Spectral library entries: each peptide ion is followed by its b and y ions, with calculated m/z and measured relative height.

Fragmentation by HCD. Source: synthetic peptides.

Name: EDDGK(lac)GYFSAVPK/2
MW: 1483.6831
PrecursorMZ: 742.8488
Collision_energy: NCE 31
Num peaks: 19
147.1128 674 y1
244.1656 999 y2
245.0768 77 b2
343.2340 230 y3
360.1038 16 b3
406.2211 21 y7^2+
414.2711 67 y4
501.3031 61 y5
563.3006 6 y10^2+
617.2413 70 b5
648.3715 81 y6
674.2628 6 b6
811.4349 109 y7
837.3261 14 b7
868.4564 425 y8
1068.5724 92 y9
1071.4265 10 b9
1125.5939 28 y10
1240.6208 15 y11

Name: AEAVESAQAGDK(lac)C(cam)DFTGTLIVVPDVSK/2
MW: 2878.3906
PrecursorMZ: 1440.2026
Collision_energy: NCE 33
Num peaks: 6
234.1448 107 y2
272.1241 132 b3
333.2133 102 y3
545.2930 999 y5
644.3614 277 y6
743.4298 114 y7

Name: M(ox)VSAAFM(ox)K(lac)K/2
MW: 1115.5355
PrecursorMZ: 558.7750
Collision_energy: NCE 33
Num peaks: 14
147.1128 129 y1
247.1111 442 b2
321.1700 27 y4^2+
334.1431 172 b3
347.2289 336 y2
405.1802 24 b4
476.2173 18 b5
485.2573 17 y8^2+
494.2643 210 y3
641.3327 293 y4
712.3698 313 y5
783.4069 301 y6
870.4390 999 y7
969.5074 103 y8

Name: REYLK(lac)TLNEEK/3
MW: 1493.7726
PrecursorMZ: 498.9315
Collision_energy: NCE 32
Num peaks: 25
143.5791 6 b2^2+
147.1128 507 y1
260.1241 5 y4^2+
276.1554 315 y2
286.1510 177 b2
316.6661 11 y5^2+
367.1900 17 y6^2+
381.7109 105 b5^2+
405.1980 138 y3
432.2347 190 b6^2+
449.2143 624 b3
467.2480 76 y7^2+
488.7767 2 b7^2+
519.2409 655 y4
523.7900 7 y8^2+
545.7982 4 b8^2+
562.2984 599 b4
610.3195 37 b9^2+
632.3250 535 y5
674.8408 5 b10^2+
733.3727 999 y6
762.4145 221 b5
863.4622 127 b6
933.4888 91 y7
976.5462 2 b7

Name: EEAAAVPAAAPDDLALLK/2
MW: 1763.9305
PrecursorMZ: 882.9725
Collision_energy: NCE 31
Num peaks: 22
147.1128 48 y1
259.0925 106 b2
260.1969 18 y2
330.1296 266 b3
373.2809 15 y3
401.1667 164 b4
444.3181 22 y4
472.2038 389 b5
549.3137 2 y11^2+
557.4021 85 y5
571.2722 112 b6
597.8401 14 y12^2+
672.4291 29 y6
810.3992 14 b9
884.5088 211 y8
955.5459 34 y9
1026.5830 70 y10
1097.6201 26 y11
1194.6729 999 y12
1293.7413 48 y13
1364.7784 25 y14
1435.8156 4 y15

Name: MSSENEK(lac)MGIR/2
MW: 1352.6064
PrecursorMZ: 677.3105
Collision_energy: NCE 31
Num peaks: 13
175.1190 999 y1
219.0798 73 b2
288.2030 76 y2
306.1118 68 b3
345.2245 337 y3
435.1544 8 b4
476.2650 156 y4
611.7902 78 y10^2+
676.3810 162 y5
919.4666 207 y7
1048.5092 80 y8
1135.5413 189 y9
1222.5732 59 y10

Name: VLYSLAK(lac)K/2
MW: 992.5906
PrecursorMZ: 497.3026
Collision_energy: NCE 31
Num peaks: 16
147.1128 190 y1
213.1598 549 b2
266.1787 6 y4^2+
347.2289 245 y2
376.2231 18 b3
391.2263 57 y6^2+
418.2660 236 y3
424.2498 2 b7^2+
447.7684 12 y7^2+
463.2551 10 b4
531.3501 134 y4
576.3392 6 b5
618.3821 459 y5
647.3763 10 b6
781.4454 999 y6
894.5295 106 y7